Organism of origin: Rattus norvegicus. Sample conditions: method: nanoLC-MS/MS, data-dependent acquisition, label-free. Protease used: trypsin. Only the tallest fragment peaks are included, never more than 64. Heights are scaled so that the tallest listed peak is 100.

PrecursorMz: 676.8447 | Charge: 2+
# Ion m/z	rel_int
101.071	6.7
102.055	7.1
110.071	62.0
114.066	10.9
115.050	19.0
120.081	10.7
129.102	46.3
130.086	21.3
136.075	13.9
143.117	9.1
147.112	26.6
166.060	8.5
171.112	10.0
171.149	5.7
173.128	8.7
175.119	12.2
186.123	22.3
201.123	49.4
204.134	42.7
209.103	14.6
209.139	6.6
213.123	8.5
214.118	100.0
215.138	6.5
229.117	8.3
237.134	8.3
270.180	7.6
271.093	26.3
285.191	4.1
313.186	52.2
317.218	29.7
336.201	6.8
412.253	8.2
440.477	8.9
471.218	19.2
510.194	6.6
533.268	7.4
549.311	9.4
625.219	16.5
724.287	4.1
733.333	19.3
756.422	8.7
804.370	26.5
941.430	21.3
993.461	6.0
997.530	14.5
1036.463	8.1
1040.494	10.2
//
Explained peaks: b2 = 214.118, imm. H = 110.071, b3 = 313.186, internal DL-CO = 201.123, y1-H2O = 129.102, y2 = 204.134, y3 = 317.218, y1 = 147.112, y8 = 804.370, a2 = 186.123, y9 = 941.430, y1-NH3 = 130.086, y7 = 733.333, y9^2 = 471.218, b1 = 115.050, internal HA = 209.103, y10 = 1040.494, internal LG = 171.112, b5 = 549.311, internal LG-CO = 143.117, internal VH = 237.134, internal DL = 229.117, b4 = 412.253, b10 = 1036.463, imm. E = 102.055, internal VVH = 336.201, internal VH-CO = 209.139, a3 = 285.191
Interpretation: (+43.01)-AVVVHAGEDDLGK [high]
Molecular formula: C57H93N17O21; Cleavages seen: 9 of 12; Species: Rattus norvegicus; Order not fixed by the main ion series: G7-D10